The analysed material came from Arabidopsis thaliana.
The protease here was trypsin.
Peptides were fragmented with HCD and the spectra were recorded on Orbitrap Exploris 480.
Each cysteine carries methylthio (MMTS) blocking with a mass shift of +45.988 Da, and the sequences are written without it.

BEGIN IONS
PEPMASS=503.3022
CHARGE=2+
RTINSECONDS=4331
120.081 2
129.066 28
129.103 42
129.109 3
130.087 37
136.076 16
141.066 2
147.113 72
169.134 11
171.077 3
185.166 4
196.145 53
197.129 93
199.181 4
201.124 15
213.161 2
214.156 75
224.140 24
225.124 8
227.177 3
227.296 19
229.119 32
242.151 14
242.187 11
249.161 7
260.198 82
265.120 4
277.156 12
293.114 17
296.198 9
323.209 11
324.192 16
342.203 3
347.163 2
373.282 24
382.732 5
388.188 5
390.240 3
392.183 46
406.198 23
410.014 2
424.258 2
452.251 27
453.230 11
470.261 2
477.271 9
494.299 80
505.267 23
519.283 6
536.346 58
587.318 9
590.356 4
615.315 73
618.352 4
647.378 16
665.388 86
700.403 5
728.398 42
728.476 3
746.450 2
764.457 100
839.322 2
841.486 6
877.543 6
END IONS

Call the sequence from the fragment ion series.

Charge 2+ and m/z 503.3022 put the neutral mass of the precursor at 1004.590 Da.

In the y series, reading runs from the C-terminus and begins at water plus a proton (19.018):
y1 147.113: +128.095 = K
y2 260.198: +113.085 = L/I
y3 373.282: +113.084 = L/I
y4 536.346: +163.064 = Y
y5 665.388: +129.042 = E
y6 764.457: +99.069 = V
y7 877.543: +113.086 = L/I
From: last y ion; to: whole peptide (MH+); difference: 128.05 = Q

b ions read from the N-terminal end; the starting point is a proton (1.007):
b2 242.151: +241.144 = tentatively L/I + Q, order unknown
b4 470.261: +228.110 = tentatively D + L/I, or E + V, or M + P, order unknown

The matched sequence, QIVEYILK, has a theoretical mass of 1004.591 Da. Caveat: nothing in these steps tells L from I.

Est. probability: 0.99
Ion assignments: {"y1": 147.11, "y2": 260.20, "y3": 373.28, "y4": 536.35, "y5": 665.39, "y6": 764.46, "y6^2": 382.73, "y7": 877.54, "b2": 242.15, "b4": 470.26, "y1-H2O": 129.10, "y1-NH3": 130.09, "y2-H2O": 242.19, "y5-H2O": 647.38, "y6-H2O": 746.45, "b2-H2O": 224.14, "b2-NH3": 225.12, "b3-H2O": 323.21, "b3-NH3": 324.19, "b4-H2O": 452.25, "b5-H2O": 615.32, "b6-H2O": 728.40, "b7-H2O": 841.49, "a2": 214.16, "prec-H2O^2": 494.30, "int IV-CO": 185.17, "int IL-CO": 199.18, "int VE-CO": 201.12, "int IV": 213.16, "int IL": 227.18, "int VE": 229.12, "int YI-CO": 249.16, "int EY-CO": 265.12, "int YI": 277.16, "int EY": 293.11, "int IVE": 342.20, "int EYI-H2O": 388.19, "int YIL": 390.24, "int VEY": 392.18, "int EYI": 406.20, "int IVEY": 505.27, "int EYIL": 519.28, "imm Y": 136.08}